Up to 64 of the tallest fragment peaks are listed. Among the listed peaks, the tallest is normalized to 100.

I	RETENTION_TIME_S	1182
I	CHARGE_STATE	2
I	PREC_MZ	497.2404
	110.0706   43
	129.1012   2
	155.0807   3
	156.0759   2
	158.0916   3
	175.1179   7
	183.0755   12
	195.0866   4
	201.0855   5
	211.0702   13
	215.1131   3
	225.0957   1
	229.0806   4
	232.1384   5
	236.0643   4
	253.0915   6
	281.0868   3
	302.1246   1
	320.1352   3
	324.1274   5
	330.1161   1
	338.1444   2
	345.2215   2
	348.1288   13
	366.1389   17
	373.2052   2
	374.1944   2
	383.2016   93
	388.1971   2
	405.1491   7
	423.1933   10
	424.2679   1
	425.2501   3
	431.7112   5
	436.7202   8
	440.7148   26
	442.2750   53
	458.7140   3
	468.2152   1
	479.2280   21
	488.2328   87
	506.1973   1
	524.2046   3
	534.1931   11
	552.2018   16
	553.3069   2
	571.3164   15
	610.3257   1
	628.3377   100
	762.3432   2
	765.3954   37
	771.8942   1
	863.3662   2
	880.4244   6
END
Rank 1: [+42.0106]-ADHGEPIGR (99%)
PTMs: acetylation on the N-terminus; Molecular formula: C41H64N14O15; Theoretical neutral mass: 992.4676 Da; Precursor mass error: -1.3 ppm; Residues the ladder does not order: none
Fragment matches: H immonium = 110.0706, y1-NH3 = 158.0916, y1 = 175.1179, HG internal = 195.0866, a2 = 201.0855, b2-H2O = 211.0702, y2-NH3 = 215.1131, DH-CO internal = 225.0957, b2 = 229.0806, y2 = 232.1384, DH internal = 253.0915, HGE internal = 324.1274, a3 = 338.1444, y3 = 345.2215, b3-H2O = 348.1288, b3 = 366.1389, y7-H2O++ = 374.1944, y7++ = 383.2016, b4-H2O = 405.1491, y4-NH3 = 425.2501, y8-H2O++ = 431.7112, y8++ = 440.7148, y4 = 442.2750, parent-H2O++ = 488.2328, a5 = 524.2046, b5-H2O = 534.1931, b5 = 552.2018, y5-H2O = 553.3069, y5 = 571.3164, y6-H2O = 610.3257, y6 = 628.3377, b7 = 762.3432, y7 = 765.3954, y8 = 880.4244

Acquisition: Biological source: Homo sapiens. Peptides were generated by digestion with trypsin. Fragmentation was carried out by HCD.